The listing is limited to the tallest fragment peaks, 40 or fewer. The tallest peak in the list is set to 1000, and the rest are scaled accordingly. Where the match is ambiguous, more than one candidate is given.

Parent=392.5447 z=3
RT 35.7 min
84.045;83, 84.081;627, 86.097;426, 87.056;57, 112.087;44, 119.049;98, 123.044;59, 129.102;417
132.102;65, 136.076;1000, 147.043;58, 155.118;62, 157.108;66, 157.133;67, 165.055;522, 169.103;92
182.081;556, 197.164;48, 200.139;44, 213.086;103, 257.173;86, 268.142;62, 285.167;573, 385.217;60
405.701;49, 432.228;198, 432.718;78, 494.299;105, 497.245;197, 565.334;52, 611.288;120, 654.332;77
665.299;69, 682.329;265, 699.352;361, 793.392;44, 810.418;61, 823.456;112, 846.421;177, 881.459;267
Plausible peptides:
#1 RQPDNAKALY (confidence 0.99)
Modified residues: none
Chemical formula: C51H82N16O16
Theoretical neutral mass: 1174.6095 Da
Error: +2.4 ppm
Bond coverage: 7 of 9
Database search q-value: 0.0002
Protein: Tetratricopeptide repeat protein 9C (TTC9C, Q8N5M4)
Observed mass: 1174.612 Da
Annotated peaks: 182.081 y1; 494.299 y4; 565.334 y5; 285.167 b2; 497.245 b4; 611.288 b5; 682.329 b6; 810.418 b7; 881.459 b8; 268.142 b2-NH3; 665.299 b6-NH3; 793.392 b7-NH3; 432.228 b8-H2O++; 432.718 b8-NH3++; 257.173 a2; 654.332 a6; 200.139 internal AK; 213.086 internal PD; 385.217 internal NAKA; 84.045 imm. Q-NH3; 84.081 imm. K-NH3; 86.097 imm. L/I; 87.056 imm. N; 112.087 imm. R-NH3; 136.076 imm. Y

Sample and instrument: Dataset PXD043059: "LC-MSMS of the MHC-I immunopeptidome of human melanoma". Sample: Homo sapiens. Peptides analyzed as is, no protease digest. Acquired on orbitrap.